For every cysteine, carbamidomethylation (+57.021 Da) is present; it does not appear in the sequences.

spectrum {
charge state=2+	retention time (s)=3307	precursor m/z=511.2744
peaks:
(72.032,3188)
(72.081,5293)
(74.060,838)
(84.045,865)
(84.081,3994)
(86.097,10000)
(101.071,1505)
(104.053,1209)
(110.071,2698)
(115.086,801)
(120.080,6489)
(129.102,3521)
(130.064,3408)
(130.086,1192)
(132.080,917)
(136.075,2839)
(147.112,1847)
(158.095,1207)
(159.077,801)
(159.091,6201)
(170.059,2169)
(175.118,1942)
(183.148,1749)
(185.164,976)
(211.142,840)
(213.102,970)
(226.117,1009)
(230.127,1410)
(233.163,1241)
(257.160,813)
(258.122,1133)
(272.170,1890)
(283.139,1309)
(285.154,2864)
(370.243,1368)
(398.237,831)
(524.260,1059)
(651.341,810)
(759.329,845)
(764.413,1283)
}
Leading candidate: WALGNYVAK
P(correct): 0.90
Modified residues: none; Elemental formula: C49H72N12O12; Theoretical neutral mass: 1020.5393 Da; Error: -4.9 ppm; Bonds covered: 3 of 8; From protein: Uncharacterized protein (NITMOv2_1129, A0A0K2G9E6); Taxon: Nitrospira moscoviensis; Observed mass: 1020.534 Da; Order not shown by the fragments: W1-A2, G4-A8
Peak assignments:
147.112 → y1
651.341 → y6
258.122 → b2
129.102 → y1-H2O
130.086 → y1-NH3
524.260 → b5-H2O
230.127 → a2
285.154 → internal-LGN
72.081 → imm(V)
84.081 → imm(K-NH3)
86.097 → imm(L/I)
136.075 → imm(Y)
159.091 → imm(W)

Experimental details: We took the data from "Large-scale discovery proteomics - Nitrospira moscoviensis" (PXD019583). Derived from Nitrospira moscoviensis. Recorded for this sample: run type: fraction series; strain: M-1; genome: NZ_CP011801.1; material: cells; medium: NOB mineral salts medium with nitrite; setting: membrane bioreactor, steady state; extract: soluble protein fraction, high pH reversed-phase fractionated; fraction: high pH fraction 6. Protein digestion was performed with trypsin. Note that the instrument was Q Exactive.